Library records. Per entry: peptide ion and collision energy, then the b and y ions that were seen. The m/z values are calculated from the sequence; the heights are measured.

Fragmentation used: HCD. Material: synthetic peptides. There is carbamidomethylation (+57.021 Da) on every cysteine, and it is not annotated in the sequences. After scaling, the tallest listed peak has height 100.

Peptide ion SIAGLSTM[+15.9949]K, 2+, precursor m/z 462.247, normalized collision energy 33
147.113[8] y1
201.123[100] b2
272.160[9] b3
294.148[31] y2
298.160[2] y5^2
329.182[8] b4
362.189[1] y7^2
395.196[20] y3
482.228[28] y4
595.312[7] y5
652.333[27] y6
723.371[67] y7

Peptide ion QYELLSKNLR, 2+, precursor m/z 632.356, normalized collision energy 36
175.119[17] y1
288.203[6] y2
292.129[12] b2
309.190[3] y5^2
365.732[7] y6^2
402.246[13] y3
421.172[18] b3
422.274[7] y7^2
486.795[3] y8^2
530.341[21] y4
534.256[2] b4
568.327[4] y9^2
617.373[100] y5
730.457[81] y6
843.541[55] y7
972.584[64] y8
1135.647[8] y9

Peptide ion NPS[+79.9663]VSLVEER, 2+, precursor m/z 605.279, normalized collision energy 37
175.119[33] y1
212.103[11] b2
304.162[43] y2
379.101[7] b3
433.204[25] y3
532.273[45] y4
645.357[39] y5
732.389[100] y6
831.457[74] y7
998.455[5] y8

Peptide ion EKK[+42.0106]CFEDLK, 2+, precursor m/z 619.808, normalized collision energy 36
147.113[81] y1
258.145[6] b2
260.197[100] y2
375.224[24] y3
428.250[30] b3
491.239[3] y7^2
504.266[17] y4
555.287[10] y8^2
588.281[4] b4
651.335[26] y5
735.349[3] b5
811.365[43] y6
864.392[2] b6
979.419[11] b7
981.471[40] y7